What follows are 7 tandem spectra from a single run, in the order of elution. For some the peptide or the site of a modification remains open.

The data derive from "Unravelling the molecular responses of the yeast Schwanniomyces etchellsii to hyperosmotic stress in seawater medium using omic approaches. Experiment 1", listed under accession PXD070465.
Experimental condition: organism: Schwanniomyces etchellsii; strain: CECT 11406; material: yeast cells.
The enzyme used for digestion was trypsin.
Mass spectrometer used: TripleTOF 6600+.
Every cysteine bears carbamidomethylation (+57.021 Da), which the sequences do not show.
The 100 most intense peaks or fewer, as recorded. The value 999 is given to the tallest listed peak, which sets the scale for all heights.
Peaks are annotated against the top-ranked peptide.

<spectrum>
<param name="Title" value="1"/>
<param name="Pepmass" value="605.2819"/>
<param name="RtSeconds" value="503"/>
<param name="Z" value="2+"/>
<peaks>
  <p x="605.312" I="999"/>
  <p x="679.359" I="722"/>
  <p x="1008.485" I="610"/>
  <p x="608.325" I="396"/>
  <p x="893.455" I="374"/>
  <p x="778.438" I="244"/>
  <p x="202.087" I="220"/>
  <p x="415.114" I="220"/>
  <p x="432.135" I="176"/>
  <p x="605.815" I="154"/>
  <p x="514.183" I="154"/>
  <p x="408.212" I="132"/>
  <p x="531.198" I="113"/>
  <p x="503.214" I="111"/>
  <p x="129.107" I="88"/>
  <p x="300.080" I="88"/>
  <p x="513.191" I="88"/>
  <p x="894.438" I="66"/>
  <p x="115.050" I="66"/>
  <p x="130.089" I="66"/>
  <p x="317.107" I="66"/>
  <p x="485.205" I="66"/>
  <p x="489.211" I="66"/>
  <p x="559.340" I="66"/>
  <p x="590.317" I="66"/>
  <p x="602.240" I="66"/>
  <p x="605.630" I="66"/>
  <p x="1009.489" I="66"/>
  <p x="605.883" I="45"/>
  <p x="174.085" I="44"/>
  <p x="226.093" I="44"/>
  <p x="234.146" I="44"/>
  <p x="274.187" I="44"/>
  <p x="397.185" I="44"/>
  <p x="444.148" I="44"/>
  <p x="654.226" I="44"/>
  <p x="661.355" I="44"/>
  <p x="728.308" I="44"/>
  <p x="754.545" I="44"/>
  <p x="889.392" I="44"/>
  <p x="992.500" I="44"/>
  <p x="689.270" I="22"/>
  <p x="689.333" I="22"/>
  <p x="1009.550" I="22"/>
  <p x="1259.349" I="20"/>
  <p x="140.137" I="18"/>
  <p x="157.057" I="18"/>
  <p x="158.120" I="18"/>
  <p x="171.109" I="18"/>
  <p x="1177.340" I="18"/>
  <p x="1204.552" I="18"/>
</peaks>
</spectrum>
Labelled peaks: 679.359 is y(7) | 1008.485 is y(10) | 608.325 is y(6) | 893.455 is y(9) | 778.438 is y(8) | 415.114 is b(4)-NH3 | 432.135 is b(4) | 514.183 is b(5)-NH3 | 408.212 is y(4) | 531.198 is b(5) | 300.080 is b(3)-NH3 | 513.191 is b(5)-H2O | 317.107 is b(3) | 590.317 is y(6)-H2O | 602.240 is b(6) | 1009.489 is y(10) 13C | 174.085 is a(2) | 234.146 is y(2) | 661.355 is y(7)-H2O | 889.392 is b(9) | 689.270 is b(7)
Interpretation: SNDDVASLSSSK
Probability: 0.99
Other contenders: none found
Matched intensity: 59%
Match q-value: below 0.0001
Precursor neutral mass: 1208.549 Da

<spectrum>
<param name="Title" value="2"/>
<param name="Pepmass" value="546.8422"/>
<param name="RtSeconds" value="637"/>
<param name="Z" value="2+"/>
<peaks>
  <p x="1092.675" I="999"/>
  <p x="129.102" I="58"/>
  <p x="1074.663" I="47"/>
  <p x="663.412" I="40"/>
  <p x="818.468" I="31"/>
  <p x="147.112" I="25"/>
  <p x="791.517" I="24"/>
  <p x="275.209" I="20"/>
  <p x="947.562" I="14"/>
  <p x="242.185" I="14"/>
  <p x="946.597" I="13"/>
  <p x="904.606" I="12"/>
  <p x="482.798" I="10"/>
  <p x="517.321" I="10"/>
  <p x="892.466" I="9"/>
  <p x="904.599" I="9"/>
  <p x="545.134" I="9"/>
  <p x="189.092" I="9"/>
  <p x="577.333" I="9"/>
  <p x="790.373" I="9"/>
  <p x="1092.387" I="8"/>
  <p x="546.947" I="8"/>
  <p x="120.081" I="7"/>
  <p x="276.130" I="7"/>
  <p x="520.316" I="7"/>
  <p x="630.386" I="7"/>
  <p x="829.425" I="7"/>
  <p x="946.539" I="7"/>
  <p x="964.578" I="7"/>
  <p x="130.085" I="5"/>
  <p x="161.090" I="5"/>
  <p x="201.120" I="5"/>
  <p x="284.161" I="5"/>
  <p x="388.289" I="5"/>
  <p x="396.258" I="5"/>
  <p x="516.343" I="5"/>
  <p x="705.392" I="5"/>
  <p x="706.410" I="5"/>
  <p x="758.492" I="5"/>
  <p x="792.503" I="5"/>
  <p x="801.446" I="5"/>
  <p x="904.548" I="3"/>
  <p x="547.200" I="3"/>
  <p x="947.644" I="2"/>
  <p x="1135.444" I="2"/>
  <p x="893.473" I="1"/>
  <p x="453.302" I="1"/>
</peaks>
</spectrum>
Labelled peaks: 1092.675 is precursor | 129.102 is y(1)-H2O | 663.412 is y(5) | 818.468 is b(7) | 147.112 is y(1) | 791.517 is y(6) | 275.209 is y(2) | 904.606 is y(7) | 577.333 is b(5) | 120.081 is Imm-F | 130.085 is y(1)-NH3 | 161.090 is a(2) | 284.161 is b(3)-H2O | 388.289 is y(3) | 396.258 is y(6)++ | 516.343 is y(4) | 705.392 is b(6) | 801.446 is b(7)-NH3
Interpretation: STIKFQLKK
Probability: 0.90
Other contenders: none found
Matched intensity: 84%
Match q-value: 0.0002
Precursor neutral mass: 1091.670 Da

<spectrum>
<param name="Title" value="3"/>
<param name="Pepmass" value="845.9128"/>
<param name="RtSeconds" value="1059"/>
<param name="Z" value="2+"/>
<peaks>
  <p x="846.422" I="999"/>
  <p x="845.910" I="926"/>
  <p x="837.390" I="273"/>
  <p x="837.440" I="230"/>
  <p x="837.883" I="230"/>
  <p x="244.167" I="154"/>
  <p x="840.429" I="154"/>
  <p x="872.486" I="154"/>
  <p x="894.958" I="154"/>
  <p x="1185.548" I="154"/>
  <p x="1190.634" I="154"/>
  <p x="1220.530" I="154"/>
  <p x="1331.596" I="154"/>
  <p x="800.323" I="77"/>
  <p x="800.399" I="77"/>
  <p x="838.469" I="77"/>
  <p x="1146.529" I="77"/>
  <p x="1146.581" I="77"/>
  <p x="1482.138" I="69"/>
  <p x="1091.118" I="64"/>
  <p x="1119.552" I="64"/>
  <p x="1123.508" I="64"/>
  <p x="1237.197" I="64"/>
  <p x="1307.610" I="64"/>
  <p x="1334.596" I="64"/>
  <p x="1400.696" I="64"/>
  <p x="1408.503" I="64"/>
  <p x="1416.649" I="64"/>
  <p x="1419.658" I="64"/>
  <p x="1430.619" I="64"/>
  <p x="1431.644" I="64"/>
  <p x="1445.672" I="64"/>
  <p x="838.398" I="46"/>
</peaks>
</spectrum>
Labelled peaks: 837.390 is precursor-NH3++ | 244.167 is y(2) | 1190.634 is y(12) | 1220.530 is b(12) | 800.323 is b(8) | 1334.596 is b(13) | 1430.619 is b(14)-NH3
Interpretation: HFTDGGGQYGSLNLPK
Probability: 0.90
Other contenders: none found
Matched intensity: 18%
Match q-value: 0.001
Precursor neutral mass: 1689.811 Da

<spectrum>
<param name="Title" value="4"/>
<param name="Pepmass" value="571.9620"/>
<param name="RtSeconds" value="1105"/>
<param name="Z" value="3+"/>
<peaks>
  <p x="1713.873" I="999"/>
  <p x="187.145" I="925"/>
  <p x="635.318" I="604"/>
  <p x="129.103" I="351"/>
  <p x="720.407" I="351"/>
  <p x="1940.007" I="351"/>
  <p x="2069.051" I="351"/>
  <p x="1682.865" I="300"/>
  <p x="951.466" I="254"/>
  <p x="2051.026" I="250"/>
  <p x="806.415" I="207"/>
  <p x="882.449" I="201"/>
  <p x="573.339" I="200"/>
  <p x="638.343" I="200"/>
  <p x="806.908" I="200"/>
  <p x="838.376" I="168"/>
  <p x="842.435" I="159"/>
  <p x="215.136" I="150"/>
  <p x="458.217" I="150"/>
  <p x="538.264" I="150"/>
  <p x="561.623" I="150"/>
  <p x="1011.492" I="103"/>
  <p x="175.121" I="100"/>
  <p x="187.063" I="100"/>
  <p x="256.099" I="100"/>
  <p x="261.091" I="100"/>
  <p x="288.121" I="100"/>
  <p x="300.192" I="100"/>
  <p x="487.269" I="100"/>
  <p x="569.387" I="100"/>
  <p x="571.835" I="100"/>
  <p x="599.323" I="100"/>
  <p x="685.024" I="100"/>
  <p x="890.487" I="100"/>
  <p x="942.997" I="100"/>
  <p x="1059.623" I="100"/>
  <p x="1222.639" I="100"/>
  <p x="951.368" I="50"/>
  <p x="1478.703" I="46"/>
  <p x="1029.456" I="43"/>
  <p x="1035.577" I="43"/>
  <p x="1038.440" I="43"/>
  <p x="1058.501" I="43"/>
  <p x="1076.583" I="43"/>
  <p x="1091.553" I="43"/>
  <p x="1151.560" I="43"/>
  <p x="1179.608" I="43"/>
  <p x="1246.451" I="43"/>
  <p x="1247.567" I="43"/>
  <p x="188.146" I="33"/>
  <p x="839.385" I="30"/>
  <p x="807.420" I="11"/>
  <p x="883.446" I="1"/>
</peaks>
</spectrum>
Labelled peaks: 1713.873 is precursor | 635.318 is y(5) | 951.466 is b(8) | 638.343 is y(10)++ | 838.376 is b(7) | 538.264 is b(5) | 175.121 is y(1) | 839.385 is b(7) 13C
Interpretation: ATEHVWNIKPDFTR
Probability: 0.90
Other contenders: none found
Matched intensity: 28%
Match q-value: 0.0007
Precursor neutral mass: 1712.864 Da

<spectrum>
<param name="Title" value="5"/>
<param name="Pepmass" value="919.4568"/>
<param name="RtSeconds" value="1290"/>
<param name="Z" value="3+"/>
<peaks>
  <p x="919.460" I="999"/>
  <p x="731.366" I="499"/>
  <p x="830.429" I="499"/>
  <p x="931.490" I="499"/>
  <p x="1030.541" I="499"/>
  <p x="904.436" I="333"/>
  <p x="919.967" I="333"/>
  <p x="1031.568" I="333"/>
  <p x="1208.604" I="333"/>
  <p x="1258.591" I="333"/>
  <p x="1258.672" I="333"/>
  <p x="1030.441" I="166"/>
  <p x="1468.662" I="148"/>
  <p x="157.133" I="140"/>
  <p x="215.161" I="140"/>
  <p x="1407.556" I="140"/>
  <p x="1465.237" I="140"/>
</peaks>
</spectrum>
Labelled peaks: 919.460 is precursor+++ | 731.366 is y(6) | 830.429 is y(7) | 931.490 is y(8) | 1030.541 is y(9) | 904.436 is b(16)-H2O++
Interpretation: QLVEDIQVDKEQDGEVTVAQVEER
Probability: 0.60
Other contenders: none found
Precursor neutral mass: 2755.349 Da

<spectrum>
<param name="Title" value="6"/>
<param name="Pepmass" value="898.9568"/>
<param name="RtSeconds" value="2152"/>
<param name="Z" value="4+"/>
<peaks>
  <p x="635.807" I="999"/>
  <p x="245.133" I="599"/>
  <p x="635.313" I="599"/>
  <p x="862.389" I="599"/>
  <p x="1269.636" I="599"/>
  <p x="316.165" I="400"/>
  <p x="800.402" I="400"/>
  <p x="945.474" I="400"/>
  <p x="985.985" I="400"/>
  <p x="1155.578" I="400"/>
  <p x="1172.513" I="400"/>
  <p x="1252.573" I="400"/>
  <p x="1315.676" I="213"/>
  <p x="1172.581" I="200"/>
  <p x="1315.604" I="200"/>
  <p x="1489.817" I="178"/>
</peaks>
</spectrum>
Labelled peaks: 245.133 is b(2) | 635.313 is y(10)++ | 862.389 is y(6) | 1269.636 is y(10) | 316.165 is b(3) | 1155.578 is y(19)++ | 1252.573 is y(10)-NH3 | 1172.581 is y(9)
Interpretation: MLAEPINLQSWISENKDLLQPPVNNYCLHR
Probability: 0.60
Other contenders: none found
Precursor neutral mass: 3591.798 Da

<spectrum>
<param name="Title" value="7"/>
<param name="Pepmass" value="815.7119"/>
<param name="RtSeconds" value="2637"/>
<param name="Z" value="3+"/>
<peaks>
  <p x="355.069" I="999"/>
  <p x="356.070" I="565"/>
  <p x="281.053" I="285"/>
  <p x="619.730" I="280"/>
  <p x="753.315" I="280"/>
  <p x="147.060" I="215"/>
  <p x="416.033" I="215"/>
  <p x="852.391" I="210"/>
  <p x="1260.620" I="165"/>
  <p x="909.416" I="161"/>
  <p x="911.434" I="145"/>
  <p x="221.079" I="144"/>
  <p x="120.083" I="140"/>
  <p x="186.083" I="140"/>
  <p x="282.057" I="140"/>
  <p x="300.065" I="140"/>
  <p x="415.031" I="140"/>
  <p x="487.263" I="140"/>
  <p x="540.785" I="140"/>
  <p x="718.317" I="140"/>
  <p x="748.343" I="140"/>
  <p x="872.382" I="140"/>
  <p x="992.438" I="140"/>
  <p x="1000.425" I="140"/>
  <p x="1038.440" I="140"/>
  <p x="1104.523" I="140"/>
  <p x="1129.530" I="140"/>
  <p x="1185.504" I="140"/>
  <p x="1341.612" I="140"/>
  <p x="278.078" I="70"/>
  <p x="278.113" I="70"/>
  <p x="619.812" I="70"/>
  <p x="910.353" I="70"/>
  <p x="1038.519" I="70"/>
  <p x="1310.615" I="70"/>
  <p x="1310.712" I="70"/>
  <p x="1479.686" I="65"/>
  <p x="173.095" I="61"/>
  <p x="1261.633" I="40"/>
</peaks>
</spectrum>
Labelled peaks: 753.315 is y(6) | 852.391 is y(7) | 1260.620 is b(12) | 909.416 is y(8) | 120.083 is Imm-F | 718.317 is b(7) | 1038.440 is y(9) | 1104.523 is b(10) | 1185.504 is y(10) | 1341.612 is y(12) | 1261.633 is b(12) 13C
Interpretation: NSAITCACLLGVFEGVGMMMQR
Probability: 0.90
Other contenders: none found
Matched intensity: 25%
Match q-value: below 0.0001
Precursor neutral mass: 2444.114 Da